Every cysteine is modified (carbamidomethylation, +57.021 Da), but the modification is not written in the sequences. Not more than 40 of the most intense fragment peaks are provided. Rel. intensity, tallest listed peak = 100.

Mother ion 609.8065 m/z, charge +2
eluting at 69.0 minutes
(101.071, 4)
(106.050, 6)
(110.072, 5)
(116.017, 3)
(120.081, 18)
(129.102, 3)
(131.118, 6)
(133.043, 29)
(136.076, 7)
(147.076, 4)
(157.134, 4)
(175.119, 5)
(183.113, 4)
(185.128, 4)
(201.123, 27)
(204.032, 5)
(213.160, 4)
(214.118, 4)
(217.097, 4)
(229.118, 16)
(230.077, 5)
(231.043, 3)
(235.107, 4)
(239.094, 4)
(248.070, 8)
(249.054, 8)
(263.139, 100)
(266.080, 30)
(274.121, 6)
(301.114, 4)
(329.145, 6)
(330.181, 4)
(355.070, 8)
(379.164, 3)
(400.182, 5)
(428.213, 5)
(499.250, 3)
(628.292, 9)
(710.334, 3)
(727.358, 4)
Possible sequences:
#1 DLADNVVIICS - 0.99
Modifications: only the fixed ones
Precursor mass error: +1.9 ppm
Matched intensity: 40%
Backbone bonds with an ion: 6 of 10
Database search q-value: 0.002
Protein: Carbamoyl phosphate synthase large chain (carB, Q31QC6)
Protein positions: 224-234
Protein's organism: Synechococcus elongatus
Neutral mass: 1217.598 Da
Order taken from the database: D1-L2, A3-V6
Peaks accounted for:
m/z 106.050: y1
m/z 133.043: Imm-C(cam)
m/z 201.123: a2
m/z 229.118: b2
m/z 248.070: y2-18
m/z 266.080: y2
m/z 301.114: int(ADN)
m/z 329.145: int(DNV)
m/z 379.164: y3
m/z 400.182: int(ADNV)
m/z 428.213: int(DNVV)
m/z 628.292: b6
m/z 710.334: b7-17
m/z 727.358: b7

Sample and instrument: The sample material stems from Synechococcus elongatus PCC 7942 = FACHB-805. The sample: strain: PCC 7942; material: isolated thylakoid membranes; genotype: wild type; medium: BG11; treatment: growth light (40 µmol photons m-2 s-1); time: 14 days. Digestion protease: trypsin. Mass spectrometer used: Q Exactive.